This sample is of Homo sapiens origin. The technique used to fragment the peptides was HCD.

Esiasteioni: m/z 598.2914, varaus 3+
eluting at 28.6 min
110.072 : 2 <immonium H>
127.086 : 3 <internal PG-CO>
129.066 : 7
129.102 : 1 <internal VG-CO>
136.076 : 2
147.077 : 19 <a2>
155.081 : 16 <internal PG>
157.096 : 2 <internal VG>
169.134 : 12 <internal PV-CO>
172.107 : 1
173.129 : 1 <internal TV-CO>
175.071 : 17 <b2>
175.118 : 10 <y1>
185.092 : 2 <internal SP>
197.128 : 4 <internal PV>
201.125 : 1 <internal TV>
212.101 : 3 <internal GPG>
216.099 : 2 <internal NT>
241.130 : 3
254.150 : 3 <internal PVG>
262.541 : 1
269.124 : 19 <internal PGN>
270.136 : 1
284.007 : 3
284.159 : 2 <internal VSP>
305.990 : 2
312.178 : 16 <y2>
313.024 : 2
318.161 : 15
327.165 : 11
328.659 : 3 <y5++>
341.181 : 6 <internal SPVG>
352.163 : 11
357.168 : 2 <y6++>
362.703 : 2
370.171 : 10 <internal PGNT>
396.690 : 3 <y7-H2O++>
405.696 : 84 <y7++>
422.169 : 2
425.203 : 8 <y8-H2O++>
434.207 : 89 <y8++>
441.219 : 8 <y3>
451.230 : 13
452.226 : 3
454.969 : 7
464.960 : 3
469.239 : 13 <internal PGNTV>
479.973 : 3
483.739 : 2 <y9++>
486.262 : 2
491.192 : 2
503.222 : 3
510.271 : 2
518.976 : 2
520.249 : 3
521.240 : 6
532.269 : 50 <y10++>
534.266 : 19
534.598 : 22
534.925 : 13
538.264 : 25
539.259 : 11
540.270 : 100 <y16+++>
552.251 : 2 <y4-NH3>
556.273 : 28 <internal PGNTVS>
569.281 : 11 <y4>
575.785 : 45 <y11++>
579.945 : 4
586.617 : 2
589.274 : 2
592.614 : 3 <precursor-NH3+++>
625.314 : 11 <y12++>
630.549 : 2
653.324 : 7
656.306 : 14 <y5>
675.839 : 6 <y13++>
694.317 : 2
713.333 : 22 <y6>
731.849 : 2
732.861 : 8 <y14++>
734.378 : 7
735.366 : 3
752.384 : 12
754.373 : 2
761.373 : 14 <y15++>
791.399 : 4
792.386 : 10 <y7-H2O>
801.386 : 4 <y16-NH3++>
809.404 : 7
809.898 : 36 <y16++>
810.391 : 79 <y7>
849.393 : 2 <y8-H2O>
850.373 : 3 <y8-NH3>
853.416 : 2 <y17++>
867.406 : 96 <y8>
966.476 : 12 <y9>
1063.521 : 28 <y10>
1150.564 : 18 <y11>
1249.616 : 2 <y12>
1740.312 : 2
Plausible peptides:
- SSPGNTVSPVGPGSQEHR | 0.99
PTMs: none; Formula: C73H117N25O28; Monoisotopic mass: 1791.8500 Da; Precursor error: +1.3 ppm; Share of listed intensity explained: 79%; Order taken from the database: none